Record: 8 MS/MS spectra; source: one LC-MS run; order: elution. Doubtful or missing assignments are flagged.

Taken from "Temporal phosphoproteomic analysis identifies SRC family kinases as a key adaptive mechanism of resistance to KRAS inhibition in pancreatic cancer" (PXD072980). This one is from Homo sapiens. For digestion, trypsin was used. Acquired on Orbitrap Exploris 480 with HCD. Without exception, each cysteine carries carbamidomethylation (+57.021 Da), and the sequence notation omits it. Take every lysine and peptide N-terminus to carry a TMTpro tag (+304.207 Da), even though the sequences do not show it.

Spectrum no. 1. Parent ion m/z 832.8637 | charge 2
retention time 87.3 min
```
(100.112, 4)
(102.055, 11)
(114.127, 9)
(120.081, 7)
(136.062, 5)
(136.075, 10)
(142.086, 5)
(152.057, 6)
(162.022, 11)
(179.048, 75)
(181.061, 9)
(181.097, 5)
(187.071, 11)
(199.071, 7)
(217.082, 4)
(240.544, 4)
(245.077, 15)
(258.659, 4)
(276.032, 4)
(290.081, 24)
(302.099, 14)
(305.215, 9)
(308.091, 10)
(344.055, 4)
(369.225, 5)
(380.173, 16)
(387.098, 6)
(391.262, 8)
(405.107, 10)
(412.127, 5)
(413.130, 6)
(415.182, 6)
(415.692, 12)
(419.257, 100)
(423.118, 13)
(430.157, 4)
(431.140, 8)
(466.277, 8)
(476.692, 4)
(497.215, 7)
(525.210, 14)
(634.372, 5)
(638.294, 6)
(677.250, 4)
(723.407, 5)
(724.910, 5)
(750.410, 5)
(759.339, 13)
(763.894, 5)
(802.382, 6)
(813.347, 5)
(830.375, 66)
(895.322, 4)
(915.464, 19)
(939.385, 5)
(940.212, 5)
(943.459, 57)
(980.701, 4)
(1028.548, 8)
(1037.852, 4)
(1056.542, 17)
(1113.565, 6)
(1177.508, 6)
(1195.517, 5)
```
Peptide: NPY[Phospho]ALLGEDEC
Confidence in the match: 99%
Error: +0.2 ppm | Intensity explained: 72% | From protein: Guanine nucleotide-binding protein-like 1 (GNL1, P36915)
Ions assigned: 179.048: y1 +C | 308.091: y2 +E | 423.118: y3 +D | 419.257: b1 +N | 759.339: b3 +PY[Phospho] | 830.375: b4 +A | 943.459: b5 +L | 1056.542: b6 +L | 1113.565: b7 +G | 290.081: y2-18 | 405.107: y3-18 | 813.347: b4-17 | 391.262: a1 | 802.382: a4 | 915.464: a5 | 1028.548: a6 | 187.071: int. GE | 217.082: int. ED-28 | 245.077: int. ED | 302.099: int. GED | 412.127: int. PY[Phospho]A | 415.182: int. LGED | 431.140: int. GEDE | 525.210: int. PY[Phospho]AL | 638.294: int. PY[Phospho]ALL | 102.055: immonium E | 136.075: immonium Y | 305.215: tag ion

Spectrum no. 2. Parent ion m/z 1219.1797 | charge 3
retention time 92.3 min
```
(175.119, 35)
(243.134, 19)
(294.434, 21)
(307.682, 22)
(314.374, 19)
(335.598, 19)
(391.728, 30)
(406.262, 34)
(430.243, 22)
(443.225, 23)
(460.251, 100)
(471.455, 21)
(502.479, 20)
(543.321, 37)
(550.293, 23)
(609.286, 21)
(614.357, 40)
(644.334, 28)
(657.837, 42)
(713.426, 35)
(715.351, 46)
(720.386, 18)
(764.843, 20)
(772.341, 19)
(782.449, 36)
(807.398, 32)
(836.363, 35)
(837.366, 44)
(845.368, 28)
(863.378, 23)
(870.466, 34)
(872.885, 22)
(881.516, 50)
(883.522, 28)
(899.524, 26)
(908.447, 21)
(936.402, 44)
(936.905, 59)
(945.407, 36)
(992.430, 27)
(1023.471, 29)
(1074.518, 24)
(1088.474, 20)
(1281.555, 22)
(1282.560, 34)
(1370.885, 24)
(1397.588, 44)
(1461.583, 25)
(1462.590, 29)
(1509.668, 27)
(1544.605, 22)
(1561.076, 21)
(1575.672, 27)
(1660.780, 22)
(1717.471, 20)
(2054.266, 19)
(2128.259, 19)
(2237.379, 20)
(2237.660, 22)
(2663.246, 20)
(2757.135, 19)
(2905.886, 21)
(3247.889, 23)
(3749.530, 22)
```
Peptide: THAVSVSETDDY[Phospho]AEIIDEEDTY[Phospho]TM[Oxidation]PSTR
Confidence in the match: 65%
Lower-ranked matches: THAVSVSETDDY[Phospho]AEIIDEEDT[Phospho]YTM[Oxidation]PSTR [5%]
Too few site-determining ions to place the modification firmly.
Ions assigned (first sequence): 175.119: y1 +R | 460.251: y4 +PST | 406.262: b1 +T | 543.321: b2 +H | 614.357: b3 +A | 307.682: b3^2 | 713.426: b4 +V | 899.524: b6 +SV | 845.368: b12^2 | 945.407: b14^2 +AE | 443.225: y4-17 | 644.334: y6-64 | 782.449: b5-18 | 391.728: b5-18^2 | 881.516: b6-18 | 836.363: b12-18^2 | 936.402: b14-18^2 | 936.905: b14-18^2 iso1

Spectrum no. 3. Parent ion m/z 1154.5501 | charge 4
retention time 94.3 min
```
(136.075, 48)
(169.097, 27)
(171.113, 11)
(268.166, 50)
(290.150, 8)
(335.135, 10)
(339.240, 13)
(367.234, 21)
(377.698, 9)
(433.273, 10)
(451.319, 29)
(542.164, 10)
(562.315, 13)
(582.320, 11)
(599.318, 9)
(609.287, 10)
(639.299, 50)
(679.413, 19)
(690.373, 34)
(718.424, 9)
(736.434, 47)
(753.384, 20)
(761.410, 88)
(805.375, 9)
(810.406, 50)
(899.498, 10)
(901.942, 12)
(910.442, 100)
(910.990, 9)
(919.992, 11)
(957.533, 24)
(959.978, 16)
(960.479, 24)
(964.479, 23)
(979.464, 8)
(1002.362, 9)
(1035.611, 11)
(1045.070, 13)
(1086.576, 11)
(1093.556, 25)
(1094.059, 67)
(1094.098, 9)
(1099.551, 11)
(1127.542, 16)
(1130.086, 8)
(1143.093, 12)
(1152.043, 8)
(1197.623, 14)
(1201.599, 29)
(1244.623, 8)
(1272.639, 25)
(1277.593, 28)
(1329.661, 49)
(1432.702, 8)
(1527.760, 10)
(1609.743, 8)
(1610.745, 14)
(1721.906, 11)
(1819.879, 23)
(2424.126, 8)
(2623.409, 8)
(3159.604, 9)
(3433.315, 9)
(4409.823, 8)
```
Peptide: QEQAPVEDAGPTGANEDDSDVPAVVPLSEY[Phospho]DAVEREK
Confidence in the match: 55%
Lower-ranked matches: QEQAPVEDAGPTGANEDDSDVPAVVPLS[Phospho]EYDAVEREK [35%]
Too few site-determining ions to place the modification firmly.
From protein: A-kinase anchor protein 12 (AKAP12, Q02952)
Ions assigned (first sequence): 451.319: y1 +K | 1035.611: y6 | 1609.743: y10 | 805.375: y10^2 | 1819.879: y12 +PL | 910.442: y12^2 | 959.978: y13^2 +V | 1093.556: y16^2 +PAV | 1143.093: y17^2 +V | 433.273: b1 +Q | 562.315: b2 +E | 690.373: b3 +Q | 761.410: b4 +A | 957.533: b6 +PV | 1086.576: b7 +E | 1201.599: b8 +D | 1272.639: b9 +A | 1329.661: b10 +G | 1527.760: b12 +PT | 169.097: int. AP | 171.113: int. AV | 268.166: int. APV | 367.234: int. VPAV | 136.075: immonium Y | 960.479: y13^2 iso1 | 1610.745: y10 iso1

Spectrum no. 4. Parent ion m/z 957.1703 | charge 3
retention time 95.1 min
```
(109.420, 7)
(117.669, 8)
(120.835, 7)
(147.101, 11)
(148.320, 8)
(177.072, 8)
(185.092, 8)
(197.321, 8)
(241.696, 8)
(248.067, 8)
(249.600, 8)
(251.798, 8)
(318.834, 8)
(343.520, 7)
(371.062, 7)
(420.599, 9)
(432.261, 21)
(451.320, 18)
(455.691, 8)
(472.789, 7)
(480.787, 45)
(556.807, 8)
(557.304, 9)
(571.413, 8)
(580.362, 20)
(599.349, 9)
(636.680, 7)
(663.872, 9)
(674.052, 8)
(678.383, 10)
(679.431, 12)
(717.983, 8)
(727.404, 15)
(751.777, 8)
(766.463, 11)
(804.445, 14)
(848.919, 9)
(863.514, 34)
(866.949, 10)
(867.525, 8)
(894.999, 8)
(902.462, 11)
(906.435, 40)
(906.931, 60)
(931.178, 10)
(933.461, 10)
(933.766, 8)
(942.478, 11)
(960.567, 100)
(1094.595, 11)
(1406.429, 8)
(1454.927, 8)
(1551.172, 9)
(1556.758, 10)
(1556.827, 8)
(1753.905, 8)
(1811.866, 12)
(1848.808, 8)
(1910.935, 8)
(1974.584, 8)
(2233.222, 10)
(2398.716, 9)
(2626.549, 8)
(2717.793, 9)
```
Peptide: GPNGRDPLLEVY[Phospho]DVPPSVEK
Confidence in the match: 90%
Error: -1.0 ppm | Intensity explained: 33% | From protein: Breast cancer anti-estrogen resistance protein 1 (BCAR1, P56945)
Ions assigned: 451.320: y1 +K | 580.362: y2 +E | 679.431: y3 +V | 766.463: y4 +S | 863.514: y5 +P | 432.261: y5^2 | 960.567: y6 +P | 480.787: y6^2 | 1094.595: b8-17

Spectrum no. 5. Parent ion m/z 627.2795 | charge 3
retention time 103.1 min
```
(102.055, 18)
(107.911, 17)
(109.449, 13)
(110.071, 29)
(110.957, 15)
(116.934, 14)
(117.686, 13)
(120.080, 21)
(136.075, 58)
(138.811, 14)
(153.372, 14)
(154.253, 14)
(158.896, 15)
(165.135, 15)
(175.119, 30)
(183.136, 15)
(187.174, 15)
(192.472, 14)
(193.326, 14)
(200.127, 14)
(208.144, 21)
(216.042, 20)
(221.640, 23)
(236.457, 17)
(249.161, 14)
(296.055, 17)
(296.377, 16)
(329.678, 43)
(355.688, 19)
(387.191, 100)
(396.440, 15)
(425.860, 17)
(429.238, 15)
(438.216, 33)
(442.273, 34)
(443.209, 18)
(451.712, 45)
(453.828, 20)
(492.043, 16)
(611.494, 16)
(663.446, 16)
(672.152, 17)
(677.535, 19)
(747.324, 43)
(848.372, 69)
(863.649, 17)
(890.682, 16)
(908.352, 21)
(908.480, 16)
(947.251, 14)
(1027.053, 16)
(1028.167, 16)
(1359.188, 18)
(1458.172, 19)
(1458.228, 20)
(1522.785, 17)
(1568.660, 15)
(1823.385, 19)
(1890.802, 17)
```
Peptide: HTDDEMTGY[Phospho]VATR
Confidence in the match: 85%
Error: +1.2 ppm | Intensity explained: 31% | From protein: Mitogen-activated protein kinase 14 (MAPK14, Q16539)
Ions assigned: 175.119: y1 +R | 442.273: b1 +H | 221.640: b1^2 | 329.678: b3^2 +TD | 387.191: b4^2 +D | 451.712: b5^2 +E | 102.055: immonium E | 110.071: immonium H | 136.075: immonium Y | 216.042: immonium Y(ph)

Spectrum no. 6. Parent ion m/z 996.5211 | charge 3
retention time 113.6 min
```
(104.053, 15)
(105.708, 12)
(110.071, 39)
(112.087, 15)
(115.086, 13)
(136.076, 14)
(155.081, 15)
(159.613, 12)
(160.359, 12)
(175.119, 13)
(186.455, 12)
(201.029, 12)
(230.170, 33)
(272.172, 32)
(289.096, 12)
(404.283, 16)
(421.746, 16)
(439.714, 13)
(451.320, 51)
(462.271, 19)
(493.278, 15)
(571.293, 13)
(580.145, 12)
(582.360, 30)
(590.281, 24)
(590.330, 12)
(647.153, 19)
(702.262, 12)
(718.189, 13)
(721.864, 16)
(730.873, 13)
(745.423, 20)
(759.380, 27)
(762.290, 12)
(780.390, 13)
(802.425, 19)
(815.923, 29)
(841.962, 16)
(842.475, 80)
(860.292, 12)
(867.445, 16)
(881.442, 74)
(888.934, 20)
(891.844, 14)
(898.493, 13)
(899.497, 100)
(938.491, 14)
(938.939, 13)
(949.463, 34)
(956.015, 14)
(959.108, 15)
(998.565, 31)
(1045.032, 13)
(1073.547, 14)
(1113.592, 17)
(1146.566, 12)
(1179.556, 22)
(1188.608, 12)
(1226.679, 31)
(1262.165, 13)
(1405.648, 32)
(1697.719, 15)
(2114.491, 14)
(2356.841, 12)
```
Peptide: YY[Phospho]KETSGLMLDVGPYMK
Confidence in the match: 80%
Lower-ranked matches: Y[Phospho]YKETSGLMLDVGPYMK [20%]
Too few site-determining ions to place the modification firmly.
From protein: Phospholysine phosphohistidine inorganic pyrophosphate phosphatase (LHPP, Q9H008)
Ions assigned (first sequence): 451.320: y1 +K | 582.360: y2 +M | 745.423: y3 +Y | 842.475: y4 +P | 421.746: y4^2 | 899.497: y5 +G | 998.565: y6 +V | 1113.592: y7 +D | 1226.679: y8 +L | 730.873: b6^2 | 759.380: b7^2 +G | 815.923: b8^2 +L | 881.442: b9^2 +M | 1045.032: b12^2 +LDV | 1073.547: b13^2 +G | 721.864: b6-18^2 | 155.081: int. GP | 104.053: immonium M | 136.076: immonium Y

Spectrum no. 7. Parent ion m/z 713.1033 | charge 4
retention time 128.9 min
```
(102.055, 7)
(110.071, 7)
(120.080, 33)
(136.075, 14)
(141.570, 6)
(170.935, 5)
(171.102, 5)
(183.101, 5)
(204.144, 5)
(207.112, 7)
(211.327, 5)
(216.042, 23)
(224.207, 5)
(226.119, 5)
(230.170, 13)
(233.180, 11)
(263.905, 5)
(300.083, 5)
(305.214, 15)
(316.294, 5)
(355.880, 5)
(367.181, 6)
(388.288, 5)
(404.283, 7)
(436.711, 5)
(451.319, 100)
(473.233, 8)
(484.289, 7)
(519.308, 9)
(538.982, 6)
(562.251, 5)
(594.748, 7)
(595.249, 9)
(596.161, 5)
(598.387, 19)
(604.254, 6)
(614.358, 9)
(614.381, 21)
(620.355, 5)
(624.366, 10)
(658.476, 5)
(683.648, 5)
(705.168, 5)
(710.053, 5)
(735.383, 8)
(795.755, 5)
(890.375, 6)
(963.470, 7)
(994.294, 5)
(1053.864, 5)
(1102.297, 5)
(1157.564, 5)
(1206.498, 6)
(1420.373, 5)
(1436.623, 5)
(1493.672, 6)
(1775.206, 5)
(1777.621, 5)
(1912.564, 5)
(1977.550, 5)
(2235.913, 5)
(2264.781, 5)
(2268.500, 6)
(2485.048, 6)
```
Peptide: VDTDGNGY[Phospho]ISFNELNDLFK
Confidence in the match: 90%
Error: +0.8 ppm | Intensity explained: 45% | From protein: Plastin-2 (LCP1, P13796)
Ions assigned: 451.319: y1 +K | 598.387: y2 +F | 404.283: b1 +V | 519.308: b2 +D | 620.355: b3 +T | 735.383: b4 +D | 963.470: b7 +GNG | 1206.498: b8 +Y[Phospho] | 102.055: immonium E | 120.080: immonium F | 136.075: immonium Y | 216.042: immonium Y(ph) | 305.214: tag ion

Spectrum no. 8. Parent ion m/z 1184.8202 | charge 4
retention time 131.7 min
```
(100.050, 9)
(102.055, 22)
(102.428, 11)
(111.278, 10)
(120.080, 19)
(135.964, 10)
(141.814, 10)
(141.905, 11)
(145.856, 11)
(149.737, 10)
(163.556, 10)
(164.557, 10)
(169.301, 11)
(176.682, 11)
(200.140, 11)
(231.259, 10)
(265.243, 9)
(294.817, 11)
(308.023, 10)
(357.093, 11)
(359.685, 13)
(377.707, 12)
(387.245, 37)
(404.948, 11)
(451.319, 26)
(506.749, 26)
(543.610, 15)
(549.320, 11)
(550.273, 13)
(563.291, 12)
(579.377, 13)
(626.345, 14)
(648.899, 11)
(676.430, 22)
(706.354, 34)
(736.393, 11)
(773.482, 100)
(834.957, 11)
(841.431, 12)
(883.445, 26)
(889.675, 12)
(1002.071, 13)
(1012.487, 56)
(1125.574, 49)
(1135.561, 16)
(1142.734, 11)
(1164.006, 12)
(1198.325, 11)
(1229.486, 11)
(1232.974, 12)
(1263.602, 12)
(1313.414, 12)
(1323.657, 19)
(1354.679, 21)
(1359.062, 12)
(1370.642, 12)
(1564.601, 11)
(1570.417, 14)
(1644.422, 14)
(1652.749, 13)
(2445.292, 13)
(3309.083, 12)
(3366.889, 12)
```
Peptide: FLSTY[Phospho]DGAETLCLEDIYTENVLEVWADVGM[Oxidation]AGPPQK
Confidence in the match: 50%
Lower-ranked matches: FLSTYDGAETLCLEDIY[Phospho]TENVLEVWADVGM[Oxidation]AGPPQK [5%]
Too few site-determining ions to place the modification firmly.
Ions assigned (first sequence): 451.319: y1 +K | 579.377: y2 +Q | 676.430: y3 +P | 773.482: y4 +P | 387.245: y4^2 | 102.055: immonium E | 120.080: immonium F